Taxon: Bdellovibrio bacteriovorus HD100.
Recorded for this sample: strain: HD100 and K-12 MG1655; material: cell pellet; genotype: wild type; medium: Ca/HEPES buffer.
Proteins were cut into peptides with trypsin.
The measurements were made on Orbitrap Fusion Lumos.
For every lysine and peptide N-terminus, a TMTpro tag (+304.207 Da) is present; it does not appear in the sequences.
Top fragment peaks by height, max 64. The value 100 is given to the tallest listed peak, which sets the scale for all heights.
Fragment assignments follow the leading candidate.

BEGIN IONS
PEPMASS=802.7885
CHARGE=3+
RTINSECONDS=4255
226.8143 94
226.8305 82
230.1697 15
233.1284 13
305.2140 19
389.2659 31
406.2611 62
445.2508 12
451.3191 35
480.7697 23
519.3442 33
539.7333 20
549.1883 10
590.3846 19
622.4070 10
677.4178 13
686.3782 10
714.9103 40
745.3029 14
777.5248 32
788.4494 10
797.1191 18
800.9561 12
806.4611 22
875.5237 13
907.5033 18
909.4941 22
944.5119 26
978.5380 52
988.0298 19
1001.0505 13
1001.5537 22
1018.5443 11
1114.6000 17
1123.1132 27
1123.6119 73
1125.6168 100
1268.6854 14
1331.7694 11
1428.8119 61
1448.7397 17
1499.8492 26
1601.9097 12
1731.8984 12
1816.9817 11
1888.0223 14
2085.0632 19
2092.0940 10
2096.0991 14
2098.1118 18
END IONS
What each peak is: cleaved tag (305.21), y4^2 (389.27), b1 (406.26), y1 (451.32), b2 (519.34), b3 (590.38), b4 (677.42), y9^2 (714.91), y4 (777.52), b5-18 (788.45), parent-17^3 (797.12), y11^2 (800.96), b5 (806.46), y5-17 (875.52), b6 (907.50), y14^2 (944.51), b7 (978.54), y15^2 (1001.05), y15^2 M+1 (1001.55), y8 (1331.77), y9 (1428.81), y10 (1499.85), y13 (1816.98), y14 (1888.02)
Sequence: TIASETAPYYLDAVRK, probability 65% / TLASETAPYYLDAVRK, probability 35%
Leucine and isoleucine cannot be told apart here.